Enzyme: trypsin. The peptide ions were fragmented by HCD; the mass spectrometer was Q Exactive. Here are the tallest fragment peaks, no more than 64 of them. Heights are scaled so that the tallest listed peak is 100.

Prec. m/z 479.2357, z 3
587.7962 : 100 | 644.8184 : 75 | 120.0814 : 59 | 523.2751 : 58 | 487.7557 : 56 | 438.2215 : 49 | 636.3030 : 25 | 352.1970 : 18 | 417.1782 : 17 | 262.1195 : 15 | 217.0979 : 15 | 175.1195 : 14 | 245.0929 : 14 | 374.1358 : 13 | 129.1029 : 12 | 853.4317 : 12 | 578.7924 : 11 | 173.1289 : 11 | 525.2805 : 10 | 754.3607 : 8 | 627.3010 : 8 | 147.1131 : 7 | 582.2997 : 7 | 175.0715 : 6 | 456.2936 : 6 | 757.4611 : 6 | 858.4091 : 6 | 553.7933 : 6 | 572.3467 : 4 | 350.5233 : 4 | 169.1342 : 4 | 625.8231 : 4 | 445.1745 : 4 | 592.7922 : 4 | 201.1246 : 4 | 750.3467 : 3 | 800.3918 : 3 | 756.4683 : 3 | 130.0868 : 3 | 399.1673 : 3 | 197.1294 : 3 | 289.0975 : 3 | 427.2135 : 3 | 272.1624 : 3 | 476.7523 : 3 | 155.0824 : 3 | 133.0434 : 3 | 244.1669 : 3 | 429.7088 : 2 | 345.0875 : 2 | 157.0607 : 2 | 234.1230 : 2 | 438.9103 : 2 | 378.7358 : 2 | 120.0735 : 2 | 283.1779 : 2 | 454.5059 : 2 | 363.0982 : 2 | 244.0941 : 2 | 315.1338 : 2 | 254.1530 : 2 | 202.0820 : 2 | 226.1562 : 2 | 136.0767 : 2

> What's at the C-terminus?
Arginine (R)

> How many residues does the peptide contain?
Residues: 13.

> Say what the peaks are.
175.1195 [y1 +R] | 352.1970 [y6++] | 438.2215 [y8++ +GD] | 487.7557 [y9++ +V] | 523.2751 [y10++ +A] | 587.7962 [y11++ +E] | 644.8184 [y12++ +N] | 262.1195 [b2 +FN] | 858.4091 [y8-NH3] | 429.7088 [y8-NH3++] | 578.7924 [y11-H2O++] | 636.3030 [y12-NH3++] | 245.0929 [b2-NH3] | 374.1358 [b3-NH3] | 445.1745 [b4-NH3] | 234.1230 [a2] | 244.0941 [int(NE)] | 315.1338 [int(NEA)] | 120.0814 [immonium F]

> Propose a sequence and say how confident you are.
FNEAVGDRATAER
Est. probability: 0.99
Alternatives: none

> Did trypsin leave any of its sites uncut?
The enzyme failed to cut after R8, giving a count of 1.

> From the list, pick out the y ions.
y1, y6, y8, y9, y10, y11 and y12.

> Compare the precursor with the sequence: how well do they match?
Computed m/z 479.2357, giving +0.1 ppm error.